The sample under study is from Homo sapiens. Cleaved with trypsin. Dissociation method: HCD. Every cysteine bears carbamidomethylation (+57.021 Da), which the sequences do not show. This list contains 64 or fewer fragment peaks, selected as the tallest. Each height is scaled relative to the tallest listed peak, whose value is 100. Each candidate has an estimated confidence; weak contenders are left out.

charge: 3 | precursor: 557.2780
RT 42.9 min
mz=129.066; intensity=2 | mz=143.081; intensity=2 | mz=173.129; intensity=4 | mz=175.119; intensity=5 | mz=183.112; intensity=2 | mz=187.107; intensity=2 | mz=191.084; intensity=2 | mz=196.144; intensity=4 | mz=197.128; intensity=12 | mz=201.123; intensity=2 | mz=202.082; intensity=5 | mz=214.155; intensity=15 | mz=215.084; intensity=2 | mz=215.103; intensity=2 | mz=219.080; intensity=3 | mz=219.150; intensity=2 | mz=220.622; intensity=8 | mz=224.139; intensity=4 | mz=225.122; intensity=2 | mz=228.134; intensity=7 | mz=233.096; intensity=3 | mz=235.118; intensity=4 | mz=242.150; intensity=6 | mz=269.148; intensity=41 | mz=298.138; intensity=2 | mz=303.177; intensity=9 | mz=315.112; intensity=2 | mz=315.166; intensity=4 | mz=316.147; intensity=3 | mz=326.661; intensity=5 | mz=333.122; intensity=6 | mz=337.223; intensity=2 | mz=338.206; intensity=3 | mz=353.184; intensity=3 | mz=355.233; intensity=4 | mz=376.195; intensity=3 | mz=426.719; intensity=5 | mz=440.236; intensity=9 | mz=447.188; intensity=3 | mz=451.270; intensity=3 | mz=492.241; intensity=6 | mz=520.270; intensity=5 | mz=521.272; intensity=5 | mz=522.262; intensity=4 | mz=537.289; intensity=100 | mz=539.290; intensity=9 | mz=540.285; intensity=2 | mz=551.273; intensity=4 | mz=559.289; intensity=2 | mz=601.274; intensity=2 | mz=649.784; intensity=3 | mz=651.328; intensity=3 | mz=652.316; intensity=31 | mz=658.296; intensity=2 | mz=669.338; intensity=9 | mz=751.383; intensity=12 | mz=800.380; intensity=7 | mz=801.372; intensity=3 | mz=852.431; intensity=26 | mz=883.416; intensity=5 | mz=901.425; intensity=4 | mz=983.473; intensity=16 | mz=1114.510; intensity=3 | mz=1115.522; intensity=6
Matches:
* QLLNSMMTVDPHQR (confident, 99%)
Modifications: none; Elemental formula: C69H116N22O22S2; Precursor error: +2.7 ppm; Explained intensity: 87%; Backbone bonds with an ion: 12 of 13; Measured neutral mass: 1668.812 Da
Interpreted peaks:
y1+	175.119
y2+	303.177
y3+	440.236
y3++	220.622
y4+	537.289
y4++	269.148
y5+	652.316
y5++	326.661
y6+	751.383
y6++	376.195
y7+	852.431
y7++	426.719
y8+	983.473
y8++	492.241
y9+	1114.510
y10++	601.274
y11++	658.296
b2+	242.150
b3+	355.233
y11-NH3++	649.784
b2-H2O+	224.139
b2-NH3+	225.122
b3-H2O+	337.223
b3-NH3+	338.206
b4-H2O+	451.270
b6-H2O+	669.338
b7-H2O+	800.380
b8-H2O+	901.425
b10-H2O+	1115.522
a2+	214.155
p-H2O+++	551.273
TV-CO internal	173.129
TV-H2O internal	183.112
VD-CO internal	187.107
SM-CO internal	191.084
TV internal	201.123
NS internal	202.082
MT-H2O internal	215.084
VD internal	215.103
SM internal	219.080
LN internal	228.134
MT internal	233.096
PH internal	235.118
TVD-H2O internal	298.138
NSM-H2O internal	315.112
LNS internal	315.166
TVD internal	316.147
NSM internal	333.122
MTVD internal	447.188